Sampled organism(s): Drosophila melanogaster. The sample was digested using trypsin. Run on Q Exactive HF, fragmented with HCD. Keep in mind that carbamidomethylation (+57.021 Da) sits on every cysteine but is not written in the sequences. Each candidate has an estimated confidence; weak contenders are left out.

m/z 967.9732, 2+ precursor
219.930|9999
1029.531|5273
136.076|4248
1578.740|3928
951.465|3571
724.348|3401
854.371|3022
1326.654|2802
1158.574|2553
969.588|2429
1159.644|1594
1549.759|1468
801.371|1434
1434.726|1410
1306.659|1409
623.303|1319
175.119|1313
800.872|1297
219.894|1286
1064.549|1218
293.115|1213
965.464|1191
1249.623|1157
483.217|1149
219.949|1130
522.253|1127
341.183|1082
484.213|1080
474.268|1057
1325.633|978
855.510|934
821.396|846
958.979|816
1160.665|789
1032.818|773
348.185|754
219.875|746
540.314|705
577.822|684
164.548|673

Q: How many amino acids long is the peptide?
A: 19 amino acid residues.

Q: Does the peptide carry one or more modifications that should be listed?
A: The answer is no.

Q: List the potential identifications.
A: QSGLDQGNALNLTTSSSNK
Estimated confidence: almost certain, 99%

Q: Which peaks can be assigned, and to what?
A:
- y3, 348.185
- b5-18, 483.217
- b5-17, 484.213
- y5, 522.253
- y6, 623.303
- y7, 724.348
- b9-17, 854.371
- y9, 951.465
- precursor-18^2, 958.979
- y10, 1064.549
- y12, 1249.623
- y13, 1306.659
- y14, 1434.726
- y15, 1549.759